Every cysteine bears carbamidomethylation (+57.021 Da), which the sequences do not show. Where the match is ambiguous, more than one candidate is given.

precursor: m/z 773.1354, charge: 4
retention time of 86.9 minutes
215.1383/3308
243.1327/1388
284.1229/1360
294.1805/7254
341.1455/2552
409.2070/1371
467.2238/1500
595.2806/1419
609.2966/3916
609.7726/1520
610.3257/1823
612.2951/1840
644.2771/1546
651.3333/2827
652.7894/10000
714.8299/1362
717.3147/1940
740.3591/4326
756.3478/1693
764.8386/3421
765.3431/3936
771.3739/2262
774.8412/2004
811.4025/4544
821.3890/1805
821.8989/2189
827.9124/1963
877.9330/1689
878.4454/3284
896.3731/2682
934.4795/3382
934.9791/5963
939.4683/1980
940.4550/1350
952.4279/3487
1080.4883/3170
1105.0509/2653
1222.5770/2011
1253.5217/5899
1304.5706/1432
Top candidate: TITSQDDKPLNYGHALLPGEGAAMAEYVK
Confidence in the match: 90%
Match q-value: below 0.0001
Precursor neutral mass: 3088.512 Da
Order taken from the database: T1-I2, T3-A15, P18-E20, G21-A22, M24-K29
Annotation: 215.1383 b2, 284.1229 internal-PGE, 341.1455 internal-PGEG, 740.3591 y6, 811.4025 y7, 821.3890 b15²⁺, 877.9330 b16²⁺, 934.4795 b17²⁺, 934.9791 b17²⁺ M+1, 939.4683 y9, 1222.5770 y12

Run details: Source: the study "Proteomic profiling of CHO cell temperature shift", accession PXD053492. This one is from Cricetulus griseus. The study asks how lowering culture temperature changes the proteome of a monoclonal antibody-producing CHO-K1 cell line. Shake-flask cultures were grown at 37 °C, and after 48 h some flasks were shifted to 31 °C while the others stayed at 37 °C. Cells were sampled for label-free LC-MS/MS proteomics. Conditions of this sample: strain: CHO-K1 (monoclonal antibody producing); material: cells; medium: SFM-II; treatment: 37 °C (no shift). Protein cleavage by trypsin. Fragmentation: HCD; instrument: Orbitrap Eclipse.